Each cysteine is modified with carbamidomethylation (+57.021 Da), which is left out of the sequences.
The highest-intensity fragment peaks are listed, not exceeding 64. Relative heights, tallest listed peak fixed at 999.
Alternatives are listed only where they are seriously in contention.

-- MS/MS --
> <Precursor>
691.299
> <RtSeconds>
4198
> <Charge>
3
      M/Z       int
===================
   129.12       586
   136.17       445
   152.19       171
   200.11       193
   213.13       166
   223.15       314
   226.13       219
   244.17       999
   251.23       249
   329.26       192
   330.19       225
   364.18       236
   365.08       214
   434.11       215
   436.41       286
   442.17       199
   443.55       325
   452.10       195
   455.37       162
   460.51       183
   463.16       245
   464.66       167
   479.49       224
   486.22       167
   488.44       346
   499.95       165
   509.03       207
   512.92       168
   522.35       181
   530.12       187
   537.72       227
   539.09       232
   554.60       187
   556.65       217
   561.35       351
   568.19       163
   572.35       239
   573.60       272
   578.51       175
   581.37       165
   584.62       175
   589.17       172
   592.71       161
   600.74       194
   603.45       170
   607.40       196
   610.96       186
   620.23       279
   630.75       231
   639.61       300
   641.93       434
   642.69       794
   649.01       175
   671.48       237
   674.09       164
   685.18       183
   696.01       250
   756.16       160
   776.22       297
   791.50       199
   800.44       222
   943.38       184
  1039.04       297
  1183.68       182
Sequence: HIINES(ph)DSDT(ph)EVEAKPK (weak, 60%) / HIINES(ph)DS(ph)DTEVEAKPK (very weak, 25%) / HIINESDS(ph)DT(ph)EVEAKPK (very weak, 10%)
Taxon: Saccharomyces cerevisiae
Matched peaks for the first candidate: {"y1-H2O": 129.12, "a2": 223.15, "y2": 244.17, "b2": 251.23, "b3": 364.18, "b8++": 488.44, "y5": 572.35, "b5": 607.40, "b16+++": 642.69, "y6": 671.48, "b7-H3PO4": 791.50, "y7": 800.44, "y10": 1183.68}

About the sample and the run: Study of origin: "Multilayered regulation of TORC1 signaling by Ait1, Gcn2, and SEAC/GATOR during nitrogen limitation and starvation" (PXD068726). Organism: Saccharomyces cerevisiae. Enzyme: trypsin. Acquired on Orbitrap Fusion Lumos. Fragment masses are of low resolution, good to about 0.5 m/z.